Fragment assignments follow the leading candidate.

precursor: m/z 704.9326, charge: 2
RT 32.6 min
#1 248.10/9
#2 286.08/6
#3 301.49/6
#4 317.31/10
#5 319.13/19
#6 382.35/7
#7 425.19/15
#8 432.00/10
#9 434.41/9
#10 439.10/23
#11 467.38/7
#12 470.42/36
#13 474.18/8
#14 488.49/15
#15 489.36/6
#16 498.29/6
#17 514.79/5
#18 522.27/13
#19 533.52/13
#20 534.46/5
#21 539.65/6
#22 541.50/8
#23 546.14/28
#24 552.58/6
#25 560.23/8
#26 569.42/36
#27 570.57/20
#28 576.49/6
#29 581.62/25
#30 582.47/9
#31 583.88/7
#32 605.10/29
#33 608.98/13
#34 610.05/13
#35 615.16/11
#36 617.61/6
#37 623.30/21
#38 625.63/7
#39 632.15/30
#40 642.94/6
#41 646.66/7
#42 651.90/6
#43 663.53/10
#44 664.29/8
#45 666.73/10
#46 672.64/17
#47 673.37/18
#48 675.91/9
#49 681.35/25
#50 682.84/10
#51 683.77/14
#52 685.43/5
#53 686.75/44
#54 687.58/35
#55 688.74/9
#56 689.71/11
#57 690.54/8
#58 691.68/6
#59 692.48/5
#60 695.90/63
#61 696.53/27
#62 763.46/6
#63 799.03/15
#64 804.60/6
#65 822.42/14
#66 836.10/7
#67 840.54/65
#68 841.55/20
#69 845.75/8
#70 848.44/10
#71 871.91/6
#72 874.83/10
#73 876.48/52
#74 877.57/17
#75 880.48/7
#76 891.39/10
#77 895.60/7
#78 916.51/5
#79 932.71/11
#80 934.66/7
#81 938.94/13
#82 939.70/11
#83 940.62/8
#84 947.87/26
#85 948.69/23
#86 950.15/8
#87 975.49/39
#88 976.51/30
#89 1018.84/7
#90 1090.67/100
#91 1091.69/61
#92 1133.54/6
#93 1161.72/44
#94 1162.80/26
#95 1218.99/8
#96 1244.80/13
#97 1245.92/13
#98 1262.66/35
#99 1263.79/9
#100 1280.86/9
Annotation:
* 248.10 = y2+ +TK
* 319.13 = y3+ +A
* 434.41 = y4+ +D
* 533.52 = y5+ +V
* 840.54 = y8+ +PPI
* 605.10 = y11++ +LRV
* 470.42 = b4+
* 569.42 = b5+ +V
* 763.46 = b7+ +PP
* 876.48 = b8+ +I
* 975.49 = b9+ +V
* 1090.67 = b10+ +D
* 1161.72 = b11+ +A
* 1262.66 = b12+ +T
* 1244.80 = b12-H2O+
* 286.08 = a3+
* 541.50 = a5+
* 695.90 = precursor-H2O++
* 534.46 = y5+ 13C
* 841.55 = y8+ 13C
* 877.57 = b8+ 13C
* 976.51 = b9+ 13C
* 1091.69 = b10+ 13C
* 1162.80 = b11+ 13C
* 1245.92 = b12-H2O+ 13C
* 1263.79 = b12+ 13C
Top candidate: LSLRVPPIVDATK
Est. probability: 99%
PTMs: none | Mass error: +4.0 ppm | Matched intensity: 46% | Bonds covered: 9 of 12 | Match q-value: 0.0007 | Protein match: Peptidase M20/M25/M40, putative (Tb06.28F21.350, Q581E8) | Location: 336-348

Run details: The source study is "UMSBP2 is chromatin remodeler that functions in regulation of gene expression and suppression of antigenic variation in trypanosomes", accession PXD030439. Source organism: Trypanosoma brucei. The sample was digested using trypsin. Acquisition: CID on LTQ Orbitrap. Expect fragment mass errors of up to 0.5 m/z.